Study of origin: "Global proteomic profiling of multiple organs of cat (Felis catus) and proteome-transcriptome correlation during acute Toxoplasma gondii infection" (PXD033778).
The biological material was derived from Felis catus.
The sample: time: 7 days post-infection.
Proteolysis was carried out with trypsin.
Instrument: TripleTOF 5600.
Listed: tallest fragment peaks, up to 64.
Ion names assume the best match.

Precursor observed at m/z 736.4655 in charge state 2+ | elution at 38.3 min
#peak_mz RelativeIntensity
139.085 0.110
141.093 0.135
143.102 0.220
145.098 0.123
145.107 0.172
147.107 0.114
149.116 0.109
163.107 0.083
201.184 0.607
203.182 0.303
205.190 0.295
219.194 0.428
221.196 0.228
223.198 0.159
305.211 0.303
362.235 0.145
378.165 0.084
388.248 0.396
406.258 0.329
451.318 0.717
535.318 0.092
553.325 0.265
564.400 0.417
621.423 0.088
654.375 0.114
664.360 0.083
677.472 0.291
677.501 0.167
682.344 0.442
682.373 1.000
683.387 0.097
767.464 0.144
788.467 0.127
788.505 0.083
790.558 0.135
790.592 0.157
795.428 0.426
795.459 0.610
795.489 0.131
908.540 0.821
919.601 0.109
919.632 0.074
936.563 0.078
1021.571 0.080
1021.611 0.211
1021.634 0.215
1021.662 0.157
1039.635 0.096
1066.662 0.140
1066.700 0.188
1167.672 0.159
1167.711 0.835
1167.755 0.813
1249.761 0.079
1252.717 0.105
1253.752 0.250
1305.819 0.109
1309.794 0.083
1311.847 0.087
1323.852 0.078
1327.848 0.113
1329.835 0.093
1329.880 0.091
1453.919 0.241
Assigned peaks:
tag ion	305.211
b1	406.258
y1	451.318
b2-H2O	535.318
b2	553.325
y2	564.400
a3	654.375
b3-H2O	664.360
b3	682.373
a4	767.464
y4	790.558
b4	795.459
b5	908.540
y5	919.601
b6	1021.634
y6	1066.700
Match: [+304.2054]-TFEIIIK[+304.2054] - 0.95
Mods: an iTRAQ 8-plex tag on the N-terminus and an iTRAQ 8-plex tag on K7; Elemental formula: C56[13C]14H118N14[15N]2O17; Calculated monoisotopic mass: 1470.9271 Da; Precursor error: -7.2 ppm; Explained intensity: 36%; Backbone bonds with an ion: 6 of 6; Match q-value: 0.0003; Observed mass: 1470.916 Da